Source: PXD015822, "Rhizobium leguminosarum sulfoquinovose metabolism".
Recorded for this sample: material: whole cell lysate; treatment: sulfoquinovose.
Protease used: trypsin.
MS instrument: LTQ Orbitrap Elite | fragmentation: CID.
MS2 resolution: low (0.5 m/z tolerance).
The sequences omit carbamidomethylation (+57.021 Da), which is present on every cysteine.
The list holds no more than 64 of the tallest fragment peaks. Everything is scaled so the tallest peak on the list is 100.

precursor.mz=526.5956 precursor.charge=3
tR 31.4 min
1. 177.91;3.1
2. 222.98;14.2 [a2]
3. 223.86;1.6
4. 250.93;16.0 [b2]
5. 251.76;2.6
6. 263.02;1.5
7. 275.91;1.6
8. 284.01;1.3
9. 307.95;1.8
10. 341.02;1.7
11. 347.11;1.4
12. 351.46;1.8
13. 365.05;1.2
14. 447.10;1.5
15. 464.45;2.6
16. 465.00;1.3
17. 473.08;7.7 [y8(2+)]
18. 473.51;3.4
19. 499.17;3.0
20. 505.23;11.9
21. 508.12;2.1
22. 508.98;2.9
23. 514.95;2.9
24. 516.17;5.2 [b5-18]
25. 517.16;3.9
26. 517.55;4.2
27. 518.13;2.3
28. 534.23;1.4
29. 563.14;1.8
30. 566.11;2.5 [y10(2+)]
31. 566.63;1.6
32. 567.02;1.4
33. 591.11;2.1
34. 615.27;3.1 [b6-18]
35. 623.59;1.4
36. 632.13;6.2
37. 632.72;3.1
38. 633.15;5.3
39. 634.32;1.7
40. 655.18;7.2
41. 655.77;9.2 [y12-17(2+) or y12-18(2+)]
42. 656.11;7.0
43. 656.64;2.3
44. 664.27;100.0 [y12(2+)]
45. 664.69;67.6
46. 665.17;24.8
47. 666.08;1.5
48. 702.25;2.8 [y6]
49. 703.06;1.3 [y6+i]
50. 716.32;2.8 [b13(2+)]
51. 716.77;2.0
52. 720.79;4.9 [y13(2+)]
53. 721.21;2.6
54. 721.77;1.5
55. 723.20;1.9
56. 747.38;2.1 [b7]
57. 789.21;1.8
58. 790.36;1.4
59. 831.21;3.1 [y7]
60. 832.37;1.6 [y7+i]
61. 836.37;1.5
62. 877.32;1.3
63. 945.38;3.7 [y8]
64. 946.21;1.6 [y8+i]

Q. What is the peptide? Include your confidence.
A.
  HIPVSVNEDM(ox)VGHK 0.99

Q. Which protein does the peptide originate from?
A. Small ribosomal subunit protein uS19 (rpsS, B5ZYT9, Rhizobium leguminosarum), residues 57 to 70.

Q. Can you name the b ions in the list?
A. b2, b7 and b13.

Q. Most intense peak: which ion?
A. Ion: y12(2+). m/z: 664.27. Corresponds to the last 12 residues (PVSVNEDMVGHK), charge 2+.